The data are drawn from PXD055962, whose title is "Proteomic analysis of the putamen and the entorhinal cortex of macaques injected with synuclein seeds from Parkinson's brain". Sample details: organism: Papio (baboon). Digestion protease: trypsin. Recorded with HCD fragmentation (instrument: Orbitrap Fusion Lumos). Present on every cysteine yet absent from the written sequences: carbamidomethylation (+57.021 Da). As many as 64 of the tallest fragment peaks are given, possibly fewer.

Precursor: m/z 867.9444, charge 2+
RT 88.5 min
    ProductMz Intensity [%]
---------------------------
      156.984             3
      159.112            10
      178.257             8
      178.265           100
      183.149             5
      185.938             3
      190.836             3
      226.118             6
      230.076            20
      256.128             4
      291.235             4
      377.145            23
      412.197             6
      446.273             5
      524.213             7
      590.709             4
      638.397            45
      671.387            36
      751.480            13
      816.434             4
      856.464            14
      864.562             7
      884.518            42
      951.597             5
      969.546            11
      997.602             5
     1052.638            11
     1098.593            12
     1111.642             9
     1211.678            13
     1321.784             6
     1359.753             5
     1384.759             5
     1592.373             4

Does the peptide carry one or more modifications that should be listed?
No modification to report.

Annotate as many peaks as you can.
{"446.273": "y3", "671.387": "y5", "856.464": "y7", "969.546": "y8", "1098.593": "y9", "1211.678": "y10", "230.076": "b2", "377.145": "b3", "524.213": "b4", "412.197": "int(PQW)"}

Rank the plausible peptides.
DNFFIELGQPQWLK
Estimated confidence: near certain, 99%
Probable second peptide in the scan: EGGLGPLNIPLLADVTR (2+), giving y8 884.518, y9 997.602, y10 1111.642, y12 1321.784